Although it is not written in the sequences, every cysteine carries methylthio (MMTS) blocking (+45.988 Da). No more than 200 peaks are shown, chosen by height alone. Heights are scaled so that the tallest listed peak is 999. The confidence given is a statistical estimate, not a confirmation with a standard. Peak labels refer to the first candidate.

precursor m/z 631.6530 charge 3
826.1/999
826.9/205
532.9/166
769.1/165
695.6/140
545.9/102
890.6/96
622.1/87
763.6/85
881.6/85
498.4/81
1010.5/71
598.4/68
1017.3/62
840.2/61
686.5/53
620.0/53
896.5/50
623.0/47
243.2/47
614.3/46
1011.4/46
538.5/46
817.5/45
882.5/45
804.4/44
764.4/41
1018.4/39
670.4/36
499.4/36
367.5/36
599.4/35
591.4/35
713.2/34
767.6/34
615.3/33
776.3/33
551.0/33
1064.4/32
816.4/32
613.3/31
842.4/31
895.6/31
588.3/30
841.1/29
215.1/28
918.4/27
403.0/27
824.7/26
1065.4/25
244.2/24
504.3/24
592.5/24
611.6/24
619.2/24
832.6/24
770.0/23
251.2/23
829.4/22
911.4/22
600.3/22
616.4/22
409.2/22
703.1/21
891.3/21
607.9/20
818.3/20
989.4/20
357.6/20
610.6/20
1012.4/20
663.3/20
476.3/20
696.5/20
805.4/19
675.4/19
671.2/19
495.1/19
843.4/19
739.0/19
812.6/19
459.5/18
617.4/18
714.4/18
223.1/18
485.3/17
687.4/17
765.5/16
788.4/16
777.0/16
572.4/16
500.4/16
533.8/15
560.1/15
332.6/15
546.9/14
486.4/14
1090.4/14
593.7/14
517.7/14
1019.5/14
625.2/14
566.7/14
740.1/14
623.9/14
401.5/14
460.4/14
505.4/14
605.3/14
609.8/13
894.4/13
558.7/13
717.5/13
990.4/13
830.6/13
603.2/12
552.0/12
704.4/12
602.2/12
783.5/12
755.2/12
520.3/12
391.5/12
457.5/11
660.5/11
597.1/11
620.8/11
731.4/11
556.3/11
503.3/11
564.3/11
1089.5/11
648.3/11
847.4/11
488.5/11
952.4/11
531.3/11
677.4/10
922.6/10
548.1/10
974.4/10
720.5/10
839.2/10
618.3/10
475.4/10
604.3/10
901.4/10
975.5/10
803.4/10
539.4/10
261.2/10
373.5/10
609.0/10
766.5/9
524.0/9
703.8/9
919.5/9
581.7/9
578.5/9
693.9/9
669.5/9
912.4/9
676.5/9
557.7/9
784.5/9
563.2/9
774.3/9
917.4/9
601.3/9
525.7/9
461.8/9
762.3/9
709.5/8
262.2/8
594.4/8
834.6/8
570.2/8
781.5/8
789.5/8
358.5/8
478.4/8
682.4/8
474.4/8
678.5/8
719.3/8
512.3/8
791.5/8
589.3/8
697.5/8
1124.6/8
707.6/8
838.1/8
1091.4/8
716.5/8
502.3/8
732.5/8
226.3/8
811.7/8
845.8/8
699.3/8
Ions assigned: 804.4 (y7), 532.9 (y9²⁺), 695.6 (y12²⁺), 769.1 (y13²⁺), 826.1 (y14²⁺), 890.6 (y15²⁺), 243.2 (b2), 504.3 (b4), 829.4 (b7), 622.1 (y11-H2O²⁺), 881.6 (y15-H2O²⁺), 215.1 (a2), 805.4 (y7 iso1), 830.6 (b7 iso1)
Peptide call: IENFEPVPYPPKDYGK
Est. probability: 99%
Modified residues: none; Monoisotopic mass: 1891.9356 Da; Matched intensity: 34%; Bond coverage: 6 of 15; From protein: Gelsolin-like domain-containing protein (BEMITA_LOCUS9293, A0A9P0F3M5); Residues: 58-73; Species: Bemisia tabaci; Precursor neutral mass: 1891.937 Da; Order taken from the database: E5-V7, P8-Y9, P10-K16

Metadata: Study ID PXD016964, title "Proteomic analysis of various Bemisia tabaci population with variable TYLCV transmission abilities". Sample species: Bemisia tabaci. Conditions of this sample: material: whole adult insects; medium: cotton seedlings. The digest was prepared with trypsin. Mass spectrometer used: LTQ Orbitrap Velos. Expect fragment mass errors of up to 0.5 m/z.